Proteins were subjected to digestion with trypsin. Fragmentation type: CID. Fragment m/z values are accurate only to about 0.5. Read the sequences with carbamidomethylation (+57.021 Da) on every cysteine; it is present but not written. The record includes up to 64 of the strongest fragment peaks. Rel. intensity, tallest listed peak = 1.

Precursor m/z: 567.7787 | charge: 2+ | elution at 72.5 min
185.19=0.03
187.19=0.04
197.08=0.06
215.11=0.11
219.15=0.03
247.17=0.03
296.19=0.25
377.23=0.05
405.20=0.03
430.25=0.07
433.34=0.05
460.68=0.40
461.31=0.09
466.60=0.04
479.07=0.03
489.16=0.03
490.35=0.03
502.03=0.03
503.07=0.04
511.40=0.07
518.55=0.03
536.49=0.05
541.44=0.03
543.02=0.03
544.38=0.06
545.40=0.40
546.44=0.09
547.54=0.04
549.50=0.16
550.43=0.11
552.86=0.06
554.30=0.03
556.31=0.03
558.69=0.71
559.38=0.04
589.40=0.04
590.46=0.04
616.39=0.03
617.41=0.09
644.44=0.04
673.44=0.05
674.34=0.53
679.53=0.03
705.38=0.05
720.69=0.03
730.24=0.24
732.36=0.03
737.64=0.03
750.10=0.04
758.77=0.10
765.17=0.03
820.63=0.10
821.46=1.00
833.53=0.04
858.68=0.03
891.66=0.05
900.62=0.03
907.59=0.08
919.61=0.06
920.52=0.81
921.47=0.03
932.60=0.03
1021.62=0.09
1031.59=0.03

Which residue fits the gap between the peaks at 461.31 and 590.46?
The gap amounts to 129.15; the matching residue is glutamate (E) at residue mass 129.04.

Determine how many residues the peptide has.
9 amino acid residues.

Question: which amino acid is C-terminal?
Arginine [R].

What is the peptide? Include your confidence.
  LTVFEDNMR[Label:13C(6)15N(4)] 99%

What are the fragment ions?
185.19 is y1+, 187.19 is a2+, 215.11 is b2+, 296.19 is b3-H2O+, 430.25 is y3+, 433.34 is a4+, 460.68 is y7++, 461.31 is b4+, 511.40 is y8++, 545.40 is y4+, 546.44 is y4+ isotope, 558.69 is precursor-H2O++, 590.46 is b5+, 674.34 is y5+, 705.38 is b6+, 821.46 is y6+, 920.52 is y7+, 921.47 is y7+ isotope, 1021.62 is y8+

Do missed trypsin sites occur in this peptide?
No site was missed.

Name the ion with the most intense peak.
m/z 821.46 is assigned as y6+, that is, the last 6 residues (FEDNMR), charge 1+.

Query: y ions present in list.
y1, y3, y4, y5, y6, y7 and y8.

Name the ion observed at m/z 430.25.
The peak at m/z 430.25 comes from y3+, that is, the last 3 residues (NMR), charge 1+.